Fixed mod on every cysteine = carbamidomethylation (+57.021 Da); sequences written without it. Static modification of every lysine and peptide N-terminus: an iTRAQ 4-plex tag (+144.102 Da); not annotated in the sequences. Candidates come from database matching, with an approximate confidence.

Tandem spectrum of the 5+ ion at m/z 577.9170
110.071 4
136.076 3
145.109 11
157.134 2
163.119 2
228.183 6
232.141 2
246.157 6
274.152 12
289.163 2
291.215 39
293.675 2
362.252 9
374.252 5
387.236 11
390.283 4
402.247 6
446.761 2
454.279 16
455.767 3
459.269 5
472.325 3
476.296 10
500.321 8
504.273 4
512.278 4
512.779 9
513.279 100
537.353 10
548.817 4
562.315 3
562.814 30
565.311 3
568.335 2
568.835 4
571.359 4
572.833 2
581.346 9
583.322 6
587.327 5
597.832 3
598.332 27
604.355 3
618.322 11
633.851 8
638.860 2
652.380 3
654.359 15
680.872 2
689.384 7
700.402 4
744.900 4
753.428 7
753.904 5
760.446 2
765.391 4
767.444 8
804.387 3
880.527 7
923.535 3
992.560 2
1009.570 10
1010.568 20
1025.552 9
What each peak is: y1 291.22; y2 362.25; y3 476.30; y4 604.36; y6 760.45; y8++ 581.35; y9++ 638.86; y10++ 689.38; y11++ 753.90; b6++ 455.77; b7 1025.55; b7++ 513.28; b8++ 562.81; b9++ 598.33; b10++ 633.85; y3-NH3 459.27; y4-NH3 587.33; y8-NH3++ 572.83; y10-NH3++ 680.87; y11-H2O++ 744.90; b6-H2O++ 446.76; b7-H2O++ 504.27; internal-KE-CO 374.25; internal-KE 402.25; internal-ETDK 618.32; cleaved tag 145.11
Sequence: GKFTTSDVAAIETDKEGVQNAK (confident)
Modified residues: only the fixed ones | Formula: C114[13C]12H209N31[15N]4O41 | Theoretical neutral mass: 2884.5629 Da | Precursor mass error: -5.0 ppm | Share of listed intensity explained: 59% | Bonds covered: 14 of 21 | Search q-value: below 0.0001 | Residues the ladder does not order: G1-S6, K15-E16, G17-V18

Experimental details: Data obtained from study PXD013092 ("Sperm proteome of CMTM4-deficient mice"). The material is from Mus musculus. Recorded for this sample: material: sperm; itraq mix: Cmtm4 knockout and wild type. Digested with trypsin. Spectra were acquired on Q Exactive.